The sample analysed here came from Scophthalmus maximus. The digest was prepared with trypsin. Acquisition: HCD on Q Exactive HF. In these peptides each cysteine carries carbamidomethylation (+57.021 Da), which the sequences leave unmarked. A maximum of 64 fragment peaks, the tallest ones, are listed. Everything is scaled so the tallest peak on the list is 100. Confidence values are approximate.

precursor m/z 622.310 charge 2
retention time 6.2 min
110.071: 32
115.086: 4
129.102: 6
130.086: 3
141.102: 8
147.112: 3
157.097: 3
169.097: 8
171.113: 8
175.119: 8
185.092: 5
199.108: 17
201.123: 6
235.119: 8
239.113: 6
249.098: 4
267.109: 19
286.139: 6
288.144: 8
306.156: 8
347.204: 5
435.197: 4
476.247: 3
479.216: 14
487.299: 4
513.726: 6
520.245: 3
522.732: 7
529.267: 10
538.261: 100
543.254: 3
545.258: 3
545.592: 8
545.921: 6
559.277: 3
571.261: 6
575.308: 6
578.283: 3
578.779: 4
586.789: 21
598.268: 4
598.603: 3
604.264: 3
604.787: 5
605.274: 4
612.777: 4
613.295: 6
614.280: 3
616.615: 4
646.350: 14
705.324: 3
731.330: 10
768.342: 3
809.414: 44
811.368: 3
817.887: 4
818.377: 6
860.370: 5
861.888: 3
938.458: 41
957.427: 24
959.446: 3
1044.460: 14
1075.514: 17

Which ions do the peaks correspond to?
y1 +R (175.12), y3 +TA (347.20), y4 +E (476.25), y5 +V (575.31), y6 +A (646.35), y7 +Y (809.41), y8 +E (938.46), y9 +H (1075.51), y9²⁺ (538.26), y10²⁺ +P (586.79), b2 +AP (169.10), b3 +H (306.16), b4 +E (435.20), b5 +Y (598.27), y10-NH3²⁺ (578.28), b3-H2O (288.14), a2 (141.10), precursor-H2O²⁺ (613.30), AV internal (171.11), PH internal (235.12), HE-CO internal (239.11), HE-H2O internal (249.10), HE internal (267.11), H immonium (110.07)

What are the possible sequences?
{"APHEYAVETAR": 0.99}
Probably co-isolated: TPSPESDGAPER [z=2] - b2 (199.11), b3 (286.14), y7 (731.33), y8 (860.37), y9 (957.43), y10 (1044.46)